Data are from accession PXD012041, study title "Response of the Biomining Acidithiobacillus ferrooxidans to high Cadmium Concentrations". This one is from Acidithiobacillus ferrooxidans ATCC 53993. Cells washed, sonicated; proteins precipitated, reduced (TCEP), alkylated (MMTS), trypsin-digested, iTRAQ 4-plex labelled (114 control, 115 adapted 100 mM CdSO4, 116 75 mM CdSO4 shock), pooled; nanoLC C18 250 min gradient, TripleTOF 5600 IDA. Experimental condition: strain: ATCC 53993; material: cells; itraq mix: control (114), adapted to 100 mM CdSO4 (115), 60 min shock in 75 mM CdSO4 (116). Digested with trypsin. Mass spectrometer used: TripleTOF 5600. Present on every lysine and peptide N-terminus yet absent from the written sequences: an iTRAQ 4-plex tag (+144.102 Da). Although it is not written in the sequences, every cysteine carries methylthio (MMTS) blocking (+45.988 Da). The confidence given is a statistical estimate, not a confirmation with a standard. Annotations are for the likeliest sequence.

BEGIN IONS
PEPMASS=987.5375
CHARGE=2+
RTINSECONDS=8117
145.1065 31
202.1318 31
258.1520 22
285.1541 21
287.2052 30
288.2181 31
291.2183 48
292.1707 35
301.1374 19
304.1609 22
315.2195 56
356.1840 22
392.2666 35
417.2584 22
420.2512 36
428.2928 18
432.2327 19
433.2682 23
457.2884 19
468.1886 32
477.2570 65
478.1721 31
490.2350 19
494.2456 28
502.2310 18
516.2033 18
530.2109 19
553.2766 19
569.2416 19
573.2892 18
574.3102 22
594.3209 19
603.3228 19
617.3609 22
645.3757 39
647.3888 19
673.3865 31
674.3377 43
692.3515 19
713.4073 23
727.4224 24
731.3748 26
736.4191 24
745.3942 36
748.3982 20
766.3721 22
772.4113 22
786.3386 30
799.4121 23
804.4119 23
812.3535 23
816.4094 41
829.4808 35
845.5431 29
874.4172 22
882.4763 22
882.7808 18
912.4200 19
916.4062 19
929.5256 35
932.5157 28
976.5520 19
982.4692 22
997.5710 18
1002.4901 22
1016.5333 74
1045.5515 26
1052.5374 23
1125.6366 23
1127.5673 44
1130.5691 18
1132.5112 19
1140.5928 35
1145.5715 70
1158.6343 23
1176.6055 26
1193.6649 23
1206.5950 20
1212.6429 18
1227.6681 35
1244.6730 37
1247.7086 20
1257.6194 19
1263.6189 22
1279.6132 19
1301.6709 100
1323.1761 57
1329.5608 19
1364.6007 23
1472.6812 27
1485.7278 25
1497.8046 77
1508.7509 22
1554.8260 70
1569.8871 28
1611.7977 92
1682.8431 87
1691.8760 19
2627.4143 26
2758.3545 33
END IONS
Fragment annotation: 304.16 -> y2 | 490.24 -> y4 | 674.34 -> y6 | 745.39 -> y7 | 816.41 -> y8 | 1016.53 -> y10 | 1145.57 -> y11 | 573.29 -> y11²⁺ | 1244.67 -> y12 | 1301.67 -> y13 | 1497.80 -> y15 | 1554.83 -> y16 | 1682.84 -> y18 | 477.26 -> b4 | 574.31 -> b5 | 673.39 -> b6 | 829.48 -> b8 | 1045.55 -> b10 | 1158.63 -> b11 | 1127.57 -> y11-H2O | 692.35 -> y14-NH3²⁺
Top hit: FAGGPVGVESLAAAIGEER
P(correct): 99%
Formula: C84[13C]3H140N23[15N]O28
Precursor mass error: +13.4 ppm
Explained intensity: 32%
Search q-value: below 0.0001
Protein: Holliday junction branch migration complex subunit RuvB (ruvB, A0A1S6GPV4)
Taxon: Acidithiobacillus ferrooxidans
Measured neutral mass: 1973.060 Da
Order not fixed by the main ion series: A2-G3, A14-I15, G16-E17, E18-R19